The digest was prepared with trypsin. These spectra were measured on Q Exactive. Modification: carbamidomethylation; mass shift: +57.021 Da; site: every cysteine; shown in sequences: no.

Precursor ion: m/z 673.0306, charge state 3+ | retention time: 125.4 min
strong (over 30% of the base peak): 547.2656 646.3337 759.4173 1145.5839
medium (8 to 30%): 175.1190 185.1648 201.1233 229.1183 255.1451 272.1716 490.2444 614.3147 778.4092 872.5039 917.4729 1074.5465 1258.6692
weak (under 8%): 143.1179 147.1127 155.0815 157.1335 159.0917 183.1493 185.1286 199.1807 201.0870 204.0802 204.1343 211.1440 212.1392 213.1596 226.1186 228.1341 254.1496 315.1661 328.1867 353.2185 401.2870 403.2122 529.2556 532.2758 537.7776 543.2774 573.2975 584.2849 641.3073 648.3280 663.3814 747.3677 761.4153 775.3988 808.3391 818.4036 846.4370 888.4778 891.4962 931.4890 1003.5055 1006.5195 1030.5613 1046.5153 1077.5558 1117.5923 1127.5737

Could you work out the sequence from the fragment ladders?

The precursor appears at m/z 673.0306 with charge 3+; its neutral mass is 2016.070 Da.

y fragments, read from the C-terminus, starting with one water and one proton (19.018):
y1 175.1190: +156.1012 = R
y2 272.1716: +97.0526 = P
y3 403.2122: +131.0406 = M
y4 490.2444: +87.0322 = S
y5 547.2656: +57.0212 = G
y6 646.3337: +99.0681 = V
y7 759.4173: +113.0836 = L/I
y8 872.5039: +113.0866 = L/I
Last y -> MH+ (whole peptide): 1144.57 = a gap (residues unknown)

b ions, from the N-terminus, starting at a proton (1.007):
b2 229.1183: +228.1110 = a gap, perhaps D + L/I, or E + V, or M + P
b3 328.1867: +99.0684 = V
b5 532.2758: +204.0891 = a gap, perhaps F + G
b7 775.3988: +243.1230 = a gap, perhaps D + K, or R + S
b8 888.4778: +113.0790 = L/I
b9 1003.5055: +115.0277 = D
b10 1074.5465: +71.0410 = A
b11 1145.5839: +71.0374 = A
b12 1258.6692: +113.0853 = L/I

These steps get as far as {228.1110}V{204.0891}{243.1230}LDAALLVGSMPR, leaving the gaps open. L stands for leucine or isoleucine, which have the same mass.

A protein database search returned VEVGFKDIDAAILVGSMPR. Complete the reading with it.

VE weighs 228.111, for the gap of 228.1110.
GF weighs 204.090, for the gap of 204.0891.
KD weighs 243.122, for the gap of 243.1230.
Calculated mass 2016.071 Da; observed 2016.070 Da.

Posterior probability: 0.99
Ions assigned: 157.1335 is int AI-CO, 175.1190 is y1, 185.1286 is int AI, 185.1648 is int LV-CO, 201.1233 is a2, 213.1596 is int LV, 229.1183 is b2, 255.1451 is y2-NH3, 272.1716 is y2, 328.1867 is b3, 403.2122 is y3, 490.2444 is y4, 529.2556 is y5-H2O, 532.2758 is b5, 537.7776 is b10++, 547.2656 is y5, 573.2975 is b11++, 646.3337 is y6, 759.4173 is y7, 775.3988 is b7, 872.5039 is y8, 888.4778 is b8, 1003.5055 is b9, 1074.5465 is b10, 1117.5923 is a11, 1127.5737 is b11-H2O, 1145.5839 is b11, 1258.6692 is b12